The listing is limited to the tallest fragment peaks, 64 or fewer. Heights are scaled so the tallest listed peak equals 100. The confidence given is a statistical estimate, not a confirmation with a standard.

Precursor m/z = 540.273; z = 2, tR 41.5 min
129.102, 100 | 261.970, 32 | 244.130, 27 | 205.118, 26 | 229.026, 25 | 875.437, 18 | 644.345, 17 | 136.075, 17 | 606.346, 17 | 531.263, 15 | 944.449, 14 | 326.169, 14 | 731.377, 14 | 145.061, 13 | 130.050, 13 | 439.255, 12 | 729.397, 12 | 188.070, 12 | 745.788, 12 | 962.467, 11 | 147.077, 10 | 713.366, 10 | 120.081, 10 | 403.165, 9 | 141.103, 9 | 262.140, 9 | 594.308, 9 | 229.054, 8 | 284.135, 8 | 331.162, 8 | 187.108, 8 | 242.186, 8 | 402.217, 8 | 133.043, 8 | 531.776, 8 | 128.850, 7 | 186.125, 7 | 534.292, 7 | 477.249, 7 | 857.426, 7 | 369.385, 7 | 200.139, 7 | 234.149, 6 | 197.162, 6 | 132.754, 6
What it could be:
1. KC(cam)IELSSGSV: 99%
PTMs: carbamidomethylation on C2
Molecular formula: C44H78N12O17S
Cleavages seen: 7 of 9
Protein's organism: Homo sapiens
Neutral mass: 1078.531 Da
Residues the ladder does not order: K1-I3
Marked peaks:
| m/z | ion |
|---|---|
| 244.13 | y_3-H2O |
| 205.12 | y_2 |
| 875.44 | b_8 |
| 644.35 | b_5 |
| 531.26 | b_4 |
| 944.45 | b_9-H2O |
| 731.38 | b_6 |
| 962.47 | b_9 |
| 713.37 | b_6-H2O |
| 403.17 | C(cam)IE internal |
| 262.14 | y_3 |
| 331.16 | y_4-H2O |
| 187.11 | y_2-H2O |
| 402.22 | b_3 |
| 133.04 | imm C(cam) |
| 857.43 | b_8-H2O |

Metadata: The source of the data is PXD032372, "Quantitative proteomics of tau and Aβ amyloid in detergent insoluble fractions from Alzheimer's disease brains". The sample was sourced from Homo sapiens. The sample: material: frontal cortex; clinical group: Alzheimer's disease. Protease for the digest: Lys-N. Instrument: Orbitrap Eclipse; fragmentation: HCD.